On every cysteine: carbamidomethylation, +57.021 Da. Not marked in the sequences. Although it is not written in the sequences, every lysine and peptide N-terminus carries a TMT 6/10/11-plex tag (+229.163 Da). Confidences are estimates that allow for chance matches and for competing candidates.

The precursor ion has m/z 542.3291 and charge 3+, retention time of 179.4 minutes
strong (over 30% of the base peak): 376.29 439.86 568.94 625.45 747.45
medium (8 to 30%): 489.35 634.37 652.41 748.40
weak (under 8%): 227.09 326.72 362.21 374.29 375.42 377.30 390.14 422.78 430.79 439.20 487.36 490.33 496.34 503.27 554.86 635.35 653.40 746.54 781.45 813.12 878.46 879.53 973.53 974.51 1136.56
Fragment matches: 376.29 [y1 +K], 489.35 [y2 +L], 652.41 [y3 +Y], 326.72 [y3^2], 781.45 [y4 +E], 878.46 [y5 +P], 439.86 [y5^2], 496.34 [y6^2 +L], 634.37 [b4], 747.45 [b5 +L], 374.29 [b5^2], 422.78 [b6^2 +P], 973.53 [b7 +E], 1136.56 [b8 +Y], 568.94 [b8^2], 430.79 [y5-H2O^2], 490.33 [y2 M+1], 635.35 [b4 M+1], 653.40 [y3 M+1], 748.40 [b5 M+1], 879.53 [y5 M+1], 974.51 [b7 M+1]
Match: FASVLPEYLK 99%
Precursor mass error: +0.8 ppm
Protein match: Condensin-2 complex subunit G2 (NCAPG2, Q86XI2)
Taxon: Homo sapiens
Residues whose order the peaks leave open: F1-V4

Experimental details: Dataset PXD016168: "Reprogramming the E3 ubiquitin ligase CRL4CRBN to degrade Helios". Sample organism: Homo sapiens. Conditions of this sample: run type: fraction series; strain: Jurkat; material: cells; health: T-cell acute lymphoblastic leukemia cell line; time: 4 hours; tmt channels: vehicle (DMSO) x3, ALV1 1 µM, ALV2 1 µM; fraction: 1. Enzyme: trypsin. Spectra were acquired by CID fragmentation; the instrument was Orbitrap Fusion Lumos. Fragment tolerance: 0.5 m/z.